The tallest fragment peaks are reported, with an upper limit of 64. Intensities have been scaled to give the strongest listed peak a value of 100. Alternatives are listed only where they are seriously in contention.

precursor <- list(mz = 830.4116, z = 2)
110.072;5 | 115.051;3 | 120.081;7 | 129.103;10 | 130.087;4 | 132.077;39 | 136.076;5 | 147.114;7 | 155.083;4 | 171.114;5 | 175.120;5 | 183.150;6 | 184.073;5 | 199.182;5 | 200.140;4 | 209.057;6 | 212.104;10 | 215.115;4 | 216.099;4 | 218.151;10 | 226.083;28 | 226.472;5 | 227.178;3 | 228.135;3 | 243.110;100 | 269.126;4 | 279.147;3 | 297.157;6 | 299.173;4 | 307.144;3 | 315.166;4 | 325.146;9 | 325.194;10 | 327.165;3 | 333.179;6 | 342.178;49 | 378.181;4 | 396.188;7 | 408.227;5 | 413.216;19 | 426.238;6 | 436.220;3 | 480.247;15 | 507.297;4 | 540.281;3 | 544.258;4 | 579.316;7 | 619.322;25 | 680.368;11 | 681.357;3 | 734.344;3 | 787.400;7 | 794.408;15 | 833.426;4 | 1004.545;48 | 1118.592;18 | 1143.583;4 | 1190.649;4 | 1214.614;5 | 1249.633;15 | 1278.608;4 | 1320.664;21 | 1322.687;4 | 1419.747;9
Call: NPGLANLM(ox)VDPEFAR
Chance of being right: 0.90
PTMs: oxidation on M8
Molecular formula: C72H114N20O23S
Calculated monoisotopic mass: 1658.8086 Da
Precursor error: +0.0 ppm
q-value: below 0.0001
Measured neutral mass: 1658.809 Da
Marked peaks:
ion	m/z
immonium F	120.081
y_1	175.120
b_2	212.104
b_3	269.126
b_5-17	436.220
y_5	619.322
b_7	680.368
y_6	734.344
y_7	833.426
y_10-64	1143.583
y_11-64	1214.614
y_11	1278.608

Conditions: Cleaved with trypsin. Fragmentation was carried out by HCD.